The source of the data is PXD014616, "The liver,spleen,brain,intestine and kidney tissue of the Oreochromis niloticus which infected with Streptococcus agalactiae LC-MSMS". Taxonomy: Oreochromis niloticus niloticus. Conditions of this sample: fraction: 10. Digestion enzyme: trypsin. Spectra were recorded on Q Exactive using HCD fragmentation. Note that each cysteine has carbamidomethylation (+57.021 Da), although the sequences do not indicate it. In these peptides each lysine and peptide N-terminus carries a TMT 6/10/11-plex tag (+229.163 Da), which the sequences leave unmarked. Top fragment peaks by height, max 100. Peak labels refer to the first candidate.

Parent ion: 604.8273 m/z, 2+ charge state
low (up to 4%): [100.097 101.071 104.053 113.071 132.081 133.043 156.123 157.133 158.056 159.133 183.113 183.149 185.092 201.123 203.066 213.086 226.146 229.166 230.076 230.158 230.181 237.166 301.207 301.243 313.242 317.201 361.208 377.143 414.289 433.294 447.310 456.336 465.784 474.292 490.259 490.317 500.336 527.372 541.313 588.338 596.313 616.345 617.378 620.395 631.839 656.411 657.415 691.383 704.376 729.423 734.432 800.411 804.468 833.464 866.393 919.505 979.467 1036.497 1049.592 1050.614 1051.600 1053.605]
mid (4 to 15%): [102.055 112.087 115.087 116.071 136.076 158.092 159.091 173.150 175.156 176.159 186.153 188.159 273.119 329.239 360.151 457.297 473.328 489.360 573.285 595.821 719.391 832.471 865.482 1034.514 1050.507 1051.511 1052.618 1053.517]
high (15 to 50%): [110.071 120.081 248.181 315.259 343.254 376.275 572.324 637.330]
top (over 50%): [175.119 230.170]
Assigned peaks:
175.119 y1 +R
490.259 y4 +LSD
637.330 y5 +F
866.393 y7 +ND
343.254 b1 +L
457.297 b2 +N
572.324 b3 +D
719.391 b4 +F
832.471 b5 +L
919.505 b6 +S
158.092 y1-NH3
273.119 y2-NH3
360.151 y3-NH3
315.259 a1
595.821 precursor-H2O++
596.313 precursor-NH3++
377.143 NDF internal
112.087 immonium R-NH3
120.081 immonium F
230.170 intact tag
Top candidate: LNDFLSDR (almost certain)
PTMs: only the fixed ones
Molecular formula: C50[13C]4H86N13[15N]O17
Precursor mass error: +0.0 ppm
Explained intensity: 49%
Organism: Oreochromis niloticus
Measured neutral mass: 1207.640 Da
Peptide ends: one end was not made by the enzyme
Stretches of unproven order: none